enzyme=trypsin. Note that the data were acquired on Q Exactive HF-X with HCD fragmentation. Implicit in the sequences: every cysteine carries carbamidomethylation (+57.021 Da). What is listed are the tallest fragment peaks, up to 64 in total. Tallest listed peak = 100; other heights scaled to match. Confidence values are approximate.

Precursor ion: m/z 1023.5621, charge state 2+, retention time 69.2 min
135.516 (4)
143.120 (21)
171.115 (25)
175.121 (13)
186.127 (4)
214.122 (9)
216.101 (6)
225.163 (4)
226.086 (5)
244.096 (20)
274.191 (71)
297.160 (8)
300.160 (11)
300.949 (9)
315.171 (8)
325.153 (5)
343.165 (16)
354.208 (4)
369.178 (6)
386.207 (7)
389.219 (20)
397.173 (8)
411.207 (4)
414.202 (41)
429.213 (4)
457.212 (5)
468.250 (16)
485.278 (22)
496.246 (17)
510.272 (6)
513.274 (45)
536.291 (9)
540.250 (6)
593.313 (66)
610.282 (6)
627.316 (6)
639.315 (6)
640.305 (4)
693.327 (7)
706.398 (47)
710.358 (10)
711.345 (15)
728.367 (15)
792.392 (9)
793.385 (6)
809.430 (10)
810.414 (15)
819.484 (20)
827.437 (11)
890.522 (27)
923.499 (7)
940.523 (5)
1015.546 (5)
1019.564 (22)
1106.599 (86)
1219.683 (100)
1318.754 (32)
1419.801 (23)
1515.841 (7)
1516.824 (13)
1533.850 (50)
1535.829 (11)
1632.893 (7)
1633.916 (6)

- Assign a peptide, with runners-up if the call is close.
  1. AVENVNTVISEAILGFDVR, probability 99%

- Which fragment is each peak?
  - 143.12: a2
- 171.12: b2
- 175.12: y1
- 186.13: NV-CO internal
- 214.12: NV internal
- 216.10: NT internal
- 226.09: EN-H2O internal
- 244.10: EN internal
- 274.19: y2
- 297.16: VNT-H2O internal
- 300.16: b3
- 315.17: VNT internal
- 325.15: VEN-H2O internal
- 343.17: VEN internal
- 386.21: a4
- 389.22: y3
- 397.17: b4-NH3
- 414.20: b4
- 429.21: NVNT internal
- 457.21: ENVN internal
- 485.28: a5
- 496.25: b5-NH3
- 513.27: b5
- 536.29: y4
- 593.31: y5
- 627.32: b6
- 706.40: y6
- 710.36: b7-H2O
- 711.35: b7-NH3
- 728.37: b7
- 809.43: b8-H2O
- 810.41: b8-NH3
- 819.48: y7
- 827.44: b8
- 890.52: y8
- 923.50: b9-NH3
- 940.52: b9
- 1019.56: y9
- 1106.60: y10
- 1219.68: y11
- 1318.75: y12
- 1419.80: y13
- 1515.84: y14-H2O
- 1516.82: y14-NH3
- 1533.85: y14

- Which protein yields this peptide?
  Enolase (eno, A0A2R7ZY60, Carnobacterium divergens), residues 67 to 85.

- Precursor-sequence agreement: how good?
  With a calculated m/z of 1023.5469, the error comes to +14.8 ppm.